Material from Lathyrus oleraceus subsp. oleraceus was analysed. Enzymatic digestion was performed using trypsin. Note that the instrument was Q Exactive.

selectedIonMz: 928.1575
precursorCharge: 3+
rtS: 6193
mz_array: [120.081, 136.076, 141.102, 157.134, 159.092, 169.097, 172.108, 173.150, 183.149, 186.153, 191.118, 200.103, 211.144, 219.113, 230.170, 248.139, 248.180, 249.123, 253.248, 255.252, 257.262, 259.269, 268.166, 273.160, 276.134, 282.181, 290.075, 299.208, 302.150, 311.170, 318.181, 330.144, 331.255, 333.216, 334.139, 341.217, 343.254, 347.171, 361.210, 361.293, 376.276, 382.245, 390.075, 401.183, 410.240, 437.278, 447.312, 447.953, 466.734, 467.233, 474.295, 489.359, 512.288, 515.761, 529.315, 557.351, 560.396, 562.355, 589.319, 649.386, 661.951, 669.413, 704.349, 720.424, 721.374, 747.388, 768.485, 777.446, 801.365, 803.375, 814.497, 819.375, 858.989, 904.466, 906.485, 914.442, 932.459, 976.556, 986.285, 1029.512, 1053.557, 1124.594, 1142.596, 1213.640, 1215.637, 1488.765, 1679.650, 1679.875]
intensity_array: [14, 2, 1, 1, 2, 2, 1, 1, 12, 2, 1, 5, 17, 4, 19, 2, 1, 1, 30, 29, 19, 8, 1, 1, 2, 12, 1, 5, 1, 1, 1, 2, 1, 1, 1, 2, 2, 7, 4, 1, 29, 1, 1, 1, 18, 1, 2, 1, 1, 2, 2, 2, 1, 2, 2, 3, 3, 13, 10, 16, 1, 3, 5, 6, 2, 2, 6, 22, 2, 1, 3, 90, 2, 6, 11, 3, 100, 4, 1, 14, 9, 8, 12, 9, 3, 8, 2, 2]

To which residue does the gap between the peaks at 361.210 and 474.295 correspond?
gap=113.085; residue=leucine or isoleucine (L/I); residue mass=113.084

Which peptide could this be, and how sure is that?
[+229.1629]-MLDDDIPLAQFAVAFEGASWK[+229.1629]
ID confidence: 0.99

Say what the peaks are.
120.081 [immonium F], 159.092 [immonium W], 172.108 [internal AQ-CO], 183.149 [internal IP-CO], 191.118 [internal FA-CO], 200.103 [internal AQ], 211.144 [internal IP], 219.113 [internal FA], 230.170 [tag ion], 248.139 [internal QF-CO], 276.134 [internal QF], 282.181 [internal PLA], 318.181 [internal FAV], 333.216 [a1+], 334.139 [internal FEG], 347.171 [internal AQF], 361.210 [b1+], 376.276 [y1+], 410.240 [internal PLAQ], 474.295 [b2+], 562.355 [y2+], 589.319 [b3+], 649.386 [y3+], 704.349 [b4+], 720.424 [y4+], 777.446 [y5+], 801.365 [b5-H2O+], 819.375 [b5+], 904.466 [a6+], 906.485 [y6+], 914.442 [b6-H2O+], 932.459 [b6+], 1029.512 [b7+], 1053.557 [y7+], 1124.594 [y8+], 1142.596 [b8+], 1213.640 [b9+], 1488.765 [b11+]

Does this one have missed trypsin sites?
Zero missed sites.